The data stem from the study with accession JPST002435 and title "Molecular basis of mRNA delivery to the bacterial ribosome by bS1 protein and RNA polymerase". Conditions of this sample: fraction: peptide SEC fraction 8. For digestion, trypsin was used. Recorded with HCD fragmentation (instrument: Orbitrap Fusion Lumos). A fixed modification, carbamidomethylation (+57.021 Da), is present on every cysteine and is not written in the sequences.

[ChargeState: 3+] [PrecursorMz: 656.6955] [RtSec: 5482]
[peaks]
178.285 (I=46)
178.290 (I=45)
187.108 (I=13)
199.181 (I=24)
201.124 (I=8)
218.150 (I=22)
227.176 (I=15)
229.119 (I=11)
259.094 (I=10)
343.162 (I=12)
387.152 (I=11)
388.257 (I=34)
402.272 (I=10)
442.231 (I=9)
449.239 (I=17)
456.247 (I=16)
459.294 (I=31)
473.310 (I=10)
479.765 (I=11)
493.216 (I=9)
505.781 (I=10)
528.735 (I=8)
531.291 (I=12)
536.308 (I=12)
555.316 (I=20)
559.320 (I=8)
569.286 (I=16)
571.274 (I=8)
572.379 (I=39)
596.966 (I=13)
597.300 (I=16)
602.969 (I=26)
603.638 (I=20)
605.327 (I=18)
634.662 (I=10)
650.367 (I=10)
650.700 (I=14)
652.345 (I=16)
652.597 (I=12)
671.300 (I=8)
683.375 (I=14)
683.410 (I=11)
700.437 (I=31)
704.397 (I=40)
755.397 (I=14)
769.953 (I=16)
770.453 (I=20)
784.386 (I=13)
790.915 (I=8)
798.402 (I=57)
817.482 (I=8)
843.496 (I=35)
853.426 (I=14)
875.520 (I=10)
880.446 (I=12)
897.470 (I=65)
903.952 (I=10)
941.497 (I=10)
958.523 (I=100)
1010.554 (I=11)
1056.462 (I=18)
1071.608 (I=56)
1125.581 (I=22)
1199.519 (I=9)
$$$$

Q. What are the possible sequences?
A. LINDVQDVLDE[Methyl]QLAGLAK, probability 90%

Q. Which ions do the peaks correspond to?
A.
* 958.523 = y9
* 897.470 = b8
* 798.402 = b7
* 1071.608 = y10
* 572.379 = y6
* 843.496 = y8
* 388.257 = y4
* 700.437 = y7
* 459.294 = y5
* 199.181 = a2
* 218.150 = y2
* 1125.581 = b10
* 555.316 = b5
* 456.247 = b4
* 227.176 = b2
* 683.375 = b6
* 880.446 = b8-NH3
* 536.308 = y10++
* 343.162 = internal-IND
* 1010.554 = b9
* 683.410 = y7-NH3
* 387.152 = internal-DE[Methyl]Q
* 229.119 = internal-LD
* 479.765 = y9++
* 259.094 = internal-DE[Methyl]
* 941.497 = y9-NH3
* 442.231 = internal-INDV
* 201.124 = y2-NH3

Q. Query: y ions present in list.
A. y2, y4, y5, y6, y7, y8, y9 and y10.

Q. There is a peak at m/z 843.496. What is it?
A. What appears at m/z 843.496 is y8, namely the last 8 residues (EQLAGLAK), charge 1+.

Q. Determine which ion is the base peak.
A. m/z 958.523 is y9: the last 9 residues (DEQLAGLAK), charge 1+.

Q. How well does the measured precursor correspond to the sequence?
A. The m/z calculates to 656.6931, so the error is +3.6 ppm.